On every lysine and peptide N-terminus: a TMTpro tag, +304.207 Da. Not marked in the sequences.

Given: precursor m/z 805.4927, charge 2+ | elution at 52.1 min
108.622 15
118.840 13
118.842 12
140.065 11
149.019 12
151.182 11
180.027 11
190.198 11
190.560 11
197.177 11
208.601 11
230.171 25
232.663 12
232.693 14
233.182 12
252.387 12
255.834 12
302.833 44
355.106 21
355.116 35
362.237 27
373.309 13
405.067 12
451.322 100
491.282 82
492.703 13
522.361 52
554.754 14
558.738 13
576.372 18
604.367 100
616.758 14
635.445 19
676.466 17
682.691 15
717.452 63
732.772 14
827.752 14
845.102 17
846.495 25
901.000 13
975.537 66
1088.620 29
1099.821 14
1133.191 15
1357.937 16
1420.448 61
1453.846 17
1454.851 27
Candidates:
- GEILEEIAK (confidence 99%)
Error: +7.7 ppm | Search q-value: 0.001 | Species: Mus musculus | Residues the ladder does not order: none
Explained peaks:
362.237	b1
451.322	y1
491.282	b2
522.361	y2
576.372	a3
604.367	b3
635.445	y3
717.452	b4
846.495	b5
975.537	b6
1088.620	b7

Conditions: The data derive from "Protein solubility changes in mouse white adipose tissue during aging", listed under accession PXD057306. Biological source: Mus musculus. Recorded for this sample: run type: fraction series; material: white adipose tissue; fraction: basic pH reverse phase fraction 26. Proteolysis was carried out with trypsin. The fragmentation method was HCD, and the measurements were made on Q Exactive HF.